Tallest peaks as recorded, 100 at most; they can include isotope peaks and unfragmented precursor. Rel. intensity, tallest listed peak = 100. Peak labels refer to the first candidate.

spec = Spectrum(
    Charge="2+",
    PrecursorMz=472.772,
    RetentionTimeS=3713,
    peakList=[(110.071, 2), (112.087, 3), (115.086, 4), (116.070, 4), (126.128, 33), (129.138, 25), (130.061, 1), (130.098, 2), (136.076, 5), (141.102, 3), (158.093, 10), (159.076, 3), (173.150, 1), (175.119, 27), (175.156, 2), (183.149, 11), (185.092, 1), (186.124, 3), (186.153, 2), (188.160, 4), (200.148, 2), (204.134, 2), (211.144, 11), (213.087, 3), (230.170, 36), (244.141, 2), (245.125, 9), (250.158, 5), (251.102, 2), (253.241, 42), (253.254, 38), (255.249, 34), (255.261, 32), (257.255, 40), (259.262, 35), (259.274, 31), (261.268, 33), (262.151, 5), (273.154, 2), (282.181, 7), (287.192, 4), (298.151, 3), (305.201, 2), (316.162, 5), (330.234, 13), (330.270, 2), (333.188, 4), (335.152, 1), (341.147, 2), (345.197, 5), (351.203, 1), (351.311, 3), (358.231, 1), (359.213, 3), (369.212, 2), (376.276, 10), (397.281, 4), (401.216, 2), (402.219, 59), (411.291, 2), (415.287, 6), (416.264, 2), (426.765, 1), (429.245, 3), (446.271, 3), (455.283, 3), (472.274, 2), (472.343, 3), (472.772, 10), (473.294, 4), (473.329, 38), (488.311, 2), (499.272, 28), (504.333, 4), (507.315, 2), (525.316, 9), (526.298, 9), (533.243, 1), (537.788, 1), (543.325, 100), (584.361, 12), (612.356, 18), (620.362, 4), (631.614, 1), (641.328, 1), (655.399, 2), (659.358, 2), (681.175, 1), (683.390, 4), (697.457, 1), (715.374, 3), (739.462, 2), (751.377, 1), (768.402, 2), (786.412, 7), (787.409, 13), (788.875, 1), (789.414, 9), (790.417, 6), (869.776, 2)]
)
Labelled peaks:
175.12,y1
262.15,y2
333.19,y3
446.27,y4
543.33,y5
287.19,b1
402.22,b2
499.27,b3
612.36,b4
683.39,b5
158.09,y1-NH3
244.14,y2-H2O
245.13,y2-NH3
316.16,y3-NH3
429.25,y4-NH3
525.32,y5-H2O
526.30,y5-NH3
641.33,y6-NH3
584.36,a4
655.40,a5
472.77,p^2
282.18,PLA internal
369.21,PLAS internal
112.09,imm. R-NH3
230.17,cleaved tag
126.13,tag reporter
129.14,tag reporter
Match: (tmt)-GDPLASR [very strong]
Molecular formula: C37[13C]4H70N11[15N]O13; Explained intensity: 45%; Cleavages seen: 6 of 6; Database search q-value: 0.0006; Precursor neutral mass: 943.529 Da; Order taken from the database: none

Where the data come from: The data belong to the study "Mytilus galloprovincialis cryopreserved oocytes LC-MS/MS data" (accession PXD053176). Organism: Mytilus galloprovincialis. Sample conditions: material: oocytes; multiplexed conditions: seawater control, DMSO 1.5 M, ethylene glycol 1.5 M, each cryoprotectant with flash freezing or monitored slow freezing; fraction: 2. The proteins underwent trypsin digestion. The instrument was LTQ Orbitrap Elite.